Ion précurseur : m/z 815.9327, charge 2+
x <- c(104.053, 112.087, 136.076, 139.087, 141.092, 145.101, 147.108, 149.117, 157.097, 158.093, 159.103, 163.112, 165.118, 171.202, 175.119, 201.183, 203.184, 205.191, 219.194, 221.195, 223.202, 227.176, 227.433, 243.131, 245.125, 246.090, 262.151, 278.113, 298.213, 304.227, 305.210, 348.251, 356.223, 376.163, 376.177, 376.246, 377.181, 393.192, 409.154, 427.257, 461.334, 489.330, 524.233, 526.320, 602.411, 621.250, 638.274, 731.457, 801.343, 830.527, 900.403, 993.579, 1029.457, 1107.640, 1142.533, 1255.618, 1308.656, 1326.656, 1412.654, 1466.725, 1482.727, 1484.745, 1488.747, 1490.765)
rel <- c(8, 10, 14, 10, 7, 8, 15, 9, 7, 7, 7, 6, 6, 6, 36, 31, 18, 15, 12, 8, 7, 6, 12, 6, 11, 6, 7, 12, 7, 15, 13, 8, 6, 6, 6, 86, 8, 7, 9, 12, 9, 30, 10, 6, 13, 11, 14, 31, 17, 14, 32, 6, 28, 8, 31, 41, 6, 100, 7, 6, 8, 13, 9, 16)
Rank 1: (itraq8)-ALLEVYNMMSR
Probability correct: 99%
Other candidates: -
Modified residues: an iTRAQ 8-plex tag on the N-terminus; Molecular formula: C64[13C]7H119N18[15N]O20S2; Theoretical neutral mass: 1629.8525 Da; Mass error: -1.0 ppm; Bonds covered: 10 of 10; Precursor neutral mass: 1629.851 Da
Assigned peaks: 104.053 [M immonium], 112.087 [R-NH3 immonium], 136.076 [Y immonium], 158.093 [y1-NH3], 175.119 [y1], 227.176 [internal LL], 245.125 [y2-NH3], 246.090 [internal NM], 262.151 [y2], 278.113 [internal YN], 305.210 [cleaved tag], 348.251 [a1], 376.163 [y3-NH3], 376.246 [b1], 377.181 [internal VYN], 393.192 [y3], 409.154 [internal YNM], 461.334 [a2], 489.330 [b2], 524.233 [y4], 602.411 [b3], 621.250 [y5-NH3], 638.274 [y5], 731.457 [b4], 801.343 [y6], 830.527 [b5], 900.403 [y7], 993.579 [b6], 1029.457 [y8], 1107.640 [b7], 1142.533 [y9], 1255.618 [y10]

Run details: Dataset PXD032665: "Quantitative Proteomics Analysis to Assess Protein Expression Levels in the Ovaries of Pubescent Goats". Source species: Capra hircus. Sample conditions: strain: Anhui white goat; material: ovary; itraq mix: prepubertal and pubertal ovaries. The enzyme used for digestion was trypsin. The instrument was Q Exactive HF.